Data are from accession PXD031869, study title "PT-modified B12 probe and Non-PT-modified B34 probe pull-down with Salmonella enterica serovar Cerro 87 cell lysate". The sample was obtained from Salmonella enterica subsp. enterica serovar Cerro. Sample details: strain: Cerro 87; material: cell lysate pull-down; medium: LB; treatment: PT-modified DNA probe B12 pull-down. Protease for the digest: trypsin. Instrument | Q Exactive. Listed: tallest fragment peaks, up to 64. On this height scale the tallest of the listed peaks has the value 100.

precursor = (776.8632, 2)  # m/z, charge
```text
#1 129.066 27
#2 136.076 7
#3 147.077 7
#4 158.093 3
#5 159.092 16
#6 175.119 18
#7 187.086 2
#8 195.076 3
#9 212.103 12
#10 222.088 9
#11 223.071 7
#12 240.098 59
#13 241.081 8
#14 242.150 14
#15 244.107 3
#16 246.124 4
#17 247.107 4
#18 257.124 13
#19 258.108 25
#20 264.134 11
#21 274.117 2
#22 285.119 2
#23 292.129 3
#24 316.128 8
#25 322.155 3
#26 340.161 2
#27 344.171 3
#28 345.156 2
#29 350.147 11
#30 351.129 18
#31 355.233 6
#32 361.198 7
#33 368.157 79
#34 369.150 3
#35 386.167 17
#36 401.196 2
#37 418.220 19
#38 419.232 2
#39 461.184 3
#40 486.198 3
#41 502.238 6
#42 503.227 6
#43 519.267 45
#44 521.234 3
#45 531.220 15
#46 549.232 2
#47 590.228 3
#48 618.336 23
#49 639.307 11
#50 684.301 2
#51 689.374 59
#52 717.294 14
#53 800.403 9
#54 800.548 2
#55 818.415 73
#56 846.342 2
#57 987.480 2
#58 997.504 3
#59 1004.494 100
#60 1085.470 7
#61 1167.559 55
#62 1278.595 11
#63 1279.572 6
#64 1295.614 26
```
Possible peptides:
- EQQYWEAVTGWR, very strong, 99%
Formula: C71H97N19O21
Theoretical neutral mass: 1551.7106 Da
Precursor mass error: +0.8 ppm
Share of listed intensity explained: 83%
Bond coverage: 10 of 11
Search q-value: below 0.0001
Explained peaks: 1004.494 [y(8)] | 368.157 [b(3)-H2O] | 818.415 [y(7)] | 689.374 [y(6)] | 240.098 [b(2)-H2O] | 1167.559 [y(9)] | 519.267 [y(4)] | 1295.614 [y(10)] | 258.108 [b(2)] | 618.336 [y(5)] | 418.220 [y(3)] | 175.119 [y(1)] | 386.167 [b(3)] | 159.092 [imm W] | 531.220 [b(4)-H2O] | 717.294 [b(5)-H2O] | 257.124 [int QQ] | 639.307 [y(10)-H2O²⁺] | 1278.595 [y(10)-NH3] | 264.134 [int QY-CO] | 350.147 [int YW] | 800.403 [y(7)-H2O] | 241.081 [b(2)-NH3] | 316.128 [int WE] | 361.198 [y(2)] | 136.076 [imm Y] | 502.238 [y(4)-NH3] | 292.129 [int QY] | 521.234 [a(4)] | 344.171 [y(2)-NH3] | 244.107 [int GW] | 158.093 [y(1)-NH3] | 322.155 [int YW-CO] | 401.196 [y(3)-NH3] | 549.232 [b(4)] | 846.342 [b(6)-H2O] | 345.156 [int TGW]